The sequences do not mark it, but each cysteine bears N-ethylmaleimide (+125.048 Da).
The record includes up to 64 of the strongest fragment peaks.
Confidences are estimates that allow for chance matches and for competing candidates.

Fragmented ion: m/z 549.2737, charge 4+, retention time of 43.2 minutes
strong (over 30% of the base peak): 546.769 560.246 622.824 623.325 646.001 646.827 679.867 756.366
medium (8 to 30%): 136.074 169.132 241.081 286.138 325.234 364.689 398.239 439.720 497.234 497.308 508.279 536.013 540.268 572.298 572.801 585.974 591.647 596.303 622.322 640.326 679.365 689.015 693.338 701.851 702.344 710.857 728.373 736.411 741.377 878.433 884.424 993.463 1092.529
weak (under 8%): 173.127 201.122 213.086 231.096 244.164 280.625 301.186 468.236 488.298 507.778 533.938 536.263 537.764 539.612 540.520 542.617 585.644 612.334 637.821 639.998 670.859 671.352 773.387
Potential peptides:
1. EEYRPVQTVVDHEDVPGPK (prob. 0.99)
PTMs: none
Calculated mass: 2193.0702 Da
Error: -2.1 ppm
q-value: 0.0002
Measured neutral mass: 2193.066 Da
Assigned peaks: 244.16 = y(2), 301.19 = y(3), 398.24 = y(4), 497.31 = y(5), 612.33 = y(6), 741.38 = y(7), 878.43 = y(8), 439.72 = y(8)++, 993.46 = y(9), 497.23 = y(9)++, 1092.53 = y(10), 546.77 = y(10)++, 596.30 = y(11)++, 646.83 = y(12)++, 710.86 = y(13)++, 539.61 = y(15)+++, 591.65 = y(16)+++, 646.00 = y(17)+++, 689.02 = y(18)+++, 537.76 = y(10)-H2O++, 637.82 = y(12)-H2O++, 701.85 = y(13)-H2O++, 702.34 = y(13)-NH3++, 241.08 = b(2)-H2O, 560.25 = b(4)-H2O, 280.63 = b(4)-H2O++, 756.37 = b(6)-H2O, 884.42 = b(7)-H2O, 231.10 = a(2), 173.13 = internal TV-CO, 201.12 = internal TV, 136.07 = immonium Y

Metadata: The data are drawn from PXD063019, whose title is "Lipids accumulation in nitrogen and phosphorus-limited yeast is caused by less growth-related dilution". The study covers Yarrowia lipolytica and Rhodotorula toruloides. Conditions of this sample: strain: IFO0880; material: cells; method: label-free data-dependent acquisition, Orbitrap Fusion Lumos. The protein sample was treated with trypsin for digestion. Acquired with HCD fragmentation.